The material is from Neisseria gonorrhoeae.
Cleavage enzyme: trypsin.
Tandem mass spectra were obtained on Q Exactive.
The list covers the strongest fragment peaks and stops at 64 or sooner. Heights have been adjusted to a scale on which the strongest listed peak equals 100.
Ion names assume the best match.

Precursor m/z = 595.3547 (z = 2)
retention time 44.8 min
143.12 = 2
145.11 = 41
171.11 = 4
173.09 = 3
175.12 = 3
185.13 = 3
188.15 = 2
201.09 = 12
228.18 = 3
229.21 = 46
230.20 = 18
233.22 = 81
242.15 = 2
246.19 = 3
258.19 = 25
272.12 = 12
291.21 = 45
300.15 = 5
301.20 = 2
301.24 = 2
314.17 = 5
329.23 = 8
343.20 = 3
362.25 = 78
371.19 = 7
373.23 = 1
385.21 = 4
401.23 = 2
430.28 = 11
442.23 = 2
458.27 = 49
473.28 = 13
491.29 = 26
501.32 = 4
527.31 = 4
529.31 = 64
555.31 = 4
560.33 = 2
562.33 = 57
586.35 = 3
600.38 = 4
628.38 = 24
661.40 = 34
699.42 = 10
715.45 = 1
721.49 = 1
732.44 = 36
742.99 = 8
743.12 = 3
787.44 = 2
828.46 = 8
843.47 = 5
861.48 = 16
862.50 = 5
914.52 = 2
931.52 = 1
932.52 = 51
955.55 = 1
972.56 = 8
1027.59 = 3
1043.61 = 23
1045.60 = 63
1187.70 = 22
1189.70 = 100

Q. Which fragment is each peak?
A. 291.21 is y1 +K(+144.10) | 362.25 is y2 +A | 491.29 is y3 +E | 562.33 is y4 +A | 661.40 is y5 +V | 732.44 is y6 +A | 861.48 is y7 +E | 932.52 is y8 +A | 258.19 is b1 +(+144.10)-L | 329.23 is b2 +A | 458.27 is b3 +E | 529.31 is b4 +A | 628.38 is b5 +V | 699.42 is b6 +A | 828.46 is b7 +E | 473.28 is y3-H2O | 843.47 is y7-H2O | 230.20 is a1 | 301.24 is a2 | 430.28 is a3 | 501.32 is a4 | 600.38 is a5 | 586.35 is p-H2O++ | 1189.70 is p | 143.12 is int. AV-CO | 171.11 is int. AV | 173.09 is int. AE-CO | 201.09 is int. AE | 242.15 is int. AVA | 272.12 is int. AEA | 300.15 is int. EAV | 371.19 is int. AEAV | 145.11 is cleaved tag

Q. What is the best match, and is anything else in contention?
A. {"(+144.10)-LAEAVAEAK(+144.10)": "99%"}

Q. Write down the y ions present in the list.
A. y1, y2, y3, y4, y5, y6, y7 and y8.

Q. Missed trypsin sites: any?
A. There are none.

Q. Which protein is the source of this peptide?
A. Peptidylprolyl isomerase (E8M63_07590, A0AAX2TP55), residues 73 to 81 (shared; other genes: 2).

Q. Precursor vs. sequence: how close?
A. Taking 595.3552 as the calculated m/z, the error equals -0.8 ppm.